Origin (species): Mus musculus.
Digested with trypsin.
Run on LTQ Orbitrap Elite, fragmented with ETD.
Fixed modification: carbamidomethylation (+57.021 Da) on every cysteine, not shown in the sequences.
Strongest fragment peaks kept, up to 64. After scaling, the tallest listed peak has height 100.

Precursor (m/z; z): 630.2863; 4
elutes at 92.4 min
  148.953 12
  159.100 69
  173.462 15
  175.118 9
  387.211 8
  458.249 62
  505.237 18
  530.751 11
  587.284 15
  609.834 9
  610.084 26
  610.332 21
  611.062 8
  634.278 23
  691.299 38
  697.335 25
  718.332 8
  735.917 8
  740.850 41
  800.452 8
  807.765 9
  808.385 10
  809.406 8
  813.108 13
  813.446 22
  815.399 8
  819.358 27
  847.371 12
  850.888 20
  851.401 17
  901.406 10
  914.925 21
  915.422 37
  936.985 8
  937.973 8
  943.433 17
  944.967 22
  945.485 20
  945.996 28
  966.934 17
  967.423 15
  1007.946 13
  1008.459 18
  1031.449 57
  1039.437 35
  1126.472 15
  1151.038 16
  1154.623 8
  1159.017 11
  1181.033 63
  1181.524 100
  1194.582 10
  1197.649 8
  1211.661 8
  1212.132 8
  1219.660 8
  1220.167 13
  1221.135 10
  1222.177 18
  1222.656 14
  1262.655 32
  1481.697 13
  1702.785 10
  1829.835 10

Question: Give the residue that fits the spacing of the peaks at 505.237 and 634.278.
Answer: The gap is 129.041, which matches glutamate (E), residue mass 129.043.

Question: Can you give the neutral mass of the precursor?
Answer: 2517.116 Da, calculated as (m/z − 1.00728) × 4.

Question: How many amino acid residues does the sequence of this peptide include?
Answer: 22 amino acid residues.

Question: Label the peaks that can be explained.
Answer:
1181.524 c21++ isotope
159.100 z1+
1181.033 c21++
458.249 z4+
1031.449 c18++
740.850 z13++
691.299 c6+
915.422 z16++ isotope
1039.437 c9+
819.358 c7+
697.335 z12++
634.278 c5+
914.925 z16++
850.888 z15++
505.237 c4+
966.934 c17++
943.433 z17++
587.284 z5+
1126.472 c10+
1481.697 z13+H+
1007.946 z18++
847.371 z7+
530.751 z9++
901.406 c16++
808.385 c14++
1829.835 z16+H+
175.118 y1+
387.211 z3+
718.332 z6+

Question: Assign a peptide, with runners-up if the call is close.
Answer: DSEREGQGYSFVSRGEMEADIR [near certain]